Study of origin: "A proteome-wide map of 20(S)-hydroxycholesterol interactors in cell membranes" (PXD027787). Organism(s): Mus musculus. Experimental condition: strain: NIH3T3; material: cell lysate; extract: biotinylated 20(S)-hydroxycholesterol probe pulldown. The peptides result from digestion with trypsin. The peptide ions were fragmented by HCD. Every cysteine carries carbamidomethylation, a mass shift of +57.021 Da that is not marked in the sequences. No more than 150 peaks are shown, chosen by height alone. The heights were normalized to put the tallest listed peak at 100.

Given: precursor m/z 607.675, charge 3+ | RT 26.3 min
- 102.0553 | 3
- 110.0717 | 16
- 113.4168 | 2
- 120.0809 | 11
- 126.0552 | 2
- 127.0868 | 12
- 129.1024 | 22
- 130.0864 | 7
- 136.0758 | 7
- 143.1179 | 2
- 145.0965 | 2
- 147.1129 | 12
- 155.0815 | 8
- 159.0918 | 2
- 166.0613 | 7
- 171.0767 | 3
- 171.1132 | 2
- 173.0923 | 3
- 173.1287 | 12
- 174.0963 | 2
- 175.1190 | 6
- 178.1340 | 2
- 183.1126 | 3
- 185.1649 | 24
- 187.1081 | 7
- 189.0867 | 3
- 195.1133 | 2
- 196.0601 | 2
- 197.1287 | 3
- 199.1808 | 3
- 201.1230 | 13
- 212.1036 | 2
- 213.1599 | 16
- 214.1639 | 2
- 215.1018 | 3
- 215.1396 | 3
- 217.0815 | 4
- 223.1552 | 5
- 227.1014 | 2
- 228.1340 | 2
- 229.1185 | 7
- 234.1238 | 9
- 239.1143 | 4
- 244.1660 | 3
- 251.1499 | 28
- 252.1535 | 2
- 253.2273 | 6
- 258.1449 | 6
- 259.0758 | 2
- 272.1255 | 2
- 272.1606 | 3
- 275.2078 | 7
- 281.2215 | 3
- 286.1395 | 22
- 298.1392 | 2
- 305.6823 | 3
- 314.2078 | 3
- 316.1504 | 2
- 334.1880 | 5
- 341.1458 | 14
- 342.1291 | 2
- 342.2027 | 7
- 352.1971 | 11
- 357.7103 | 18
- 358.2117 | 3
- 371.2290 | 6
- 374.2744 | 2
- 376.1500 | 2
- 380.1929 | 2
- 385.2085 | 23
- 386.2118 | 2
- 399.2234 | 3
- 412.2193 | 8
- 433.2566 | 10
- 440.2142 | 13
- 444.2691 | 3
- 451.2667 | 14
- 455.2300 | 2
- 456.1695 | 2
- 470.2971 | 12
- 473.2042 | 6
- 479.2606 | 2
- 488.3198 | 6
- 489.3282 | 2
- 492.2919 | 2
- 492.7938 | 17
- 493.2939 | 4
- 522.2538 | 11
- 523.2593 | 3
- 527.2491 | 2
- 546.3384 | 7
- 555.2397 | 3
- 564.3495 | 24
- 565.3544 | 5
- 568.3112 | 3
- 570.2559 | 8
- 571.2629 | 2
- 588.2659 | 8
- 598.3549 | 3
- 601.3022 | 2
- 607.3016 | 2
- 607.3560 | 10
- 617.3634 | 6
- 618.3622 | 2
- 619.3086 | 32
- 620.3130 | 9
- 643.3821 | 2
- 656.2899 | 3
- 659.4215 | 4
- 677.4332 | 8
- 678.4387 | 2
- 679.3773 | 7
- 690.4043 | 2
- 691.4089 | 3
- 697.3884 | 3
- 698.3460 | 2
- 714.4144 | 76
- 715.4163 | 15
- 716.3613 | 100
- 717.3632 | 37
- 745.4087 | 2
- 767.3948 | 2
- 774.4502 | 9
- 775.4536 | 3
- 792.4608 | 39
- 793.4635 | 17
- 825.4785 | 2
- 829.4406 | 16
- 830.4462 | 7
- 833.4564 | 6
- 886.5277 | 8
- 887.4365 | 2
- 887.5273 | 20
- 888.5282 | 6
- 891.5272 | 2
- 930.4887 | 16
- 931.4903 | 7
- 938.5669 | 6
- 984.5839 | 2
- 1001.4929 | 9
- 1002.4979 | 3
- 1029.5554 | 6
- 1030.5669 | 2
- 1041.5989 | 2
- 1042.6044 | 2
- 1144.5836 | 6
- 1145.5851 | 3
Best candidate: LHTVLLDVTDPENVKK
Confidence: 99%
Mods: none
Formula: C81H137N21O26
Calculated mass: 1820.0044 Da
Bonds covered: 14 of 15
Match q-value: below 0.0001
Ion assignments:
- 102.0553: imm E
- 110.0717: imm H
- 129.1024: y1-H2O
- 130.0864: y1-NH3
- 147.1129: y1
- 223.1552: a2
- 251.1499: b2
- 252.1535: b2 isotope
- 275.2078: y2
- 298.1392: DVT-H2O internal
- 314.2078: TVL internal
- 316.1504: DVT internal
- 334.1880: b3-H2O
- 341.1458: PEN internal
- 342.1291: DPE internal
- 342.2027: LLD internal
- 352.1971: b3
- 357.7103: y6(2+)
- 358.2117: y6(2+) isotope
- 374.2744: y3
- 433.2566: b4-H2O
- 440.2142: PENV internal
- 451.2667: b4
- 456.1695: DPEN internal
- 488.3198: y4
- 546.3384: b5-H2O
- 564.3495: b5
- 565.3544: b5 isotope
- 568.3112: PENVK internal
- 617.3634: y5
- 618.3622: y5 isotope
- 659.4215: b6-H2O
- 677.4332: b6
- 678.4387: b6 isotope
- 697.3884: y6-NH3
- 714.4144: y6
- 715.4163: y6 isotope
- 774.4502: b7-H2O
- 775.4536: b7-H2O isotope
- 792.4608: b7
- 793.4635: b7 isotope
- 829.4406: y7
- 830.4462: y7 isotope
- 891.5272: b8
- 930.4887: y8
- 931.4903: y8 isotope
- 1029.5554: y9
- 1030.5669: y9 isotope
- 1144.5836: y10
- 1145.5851: y10 isotope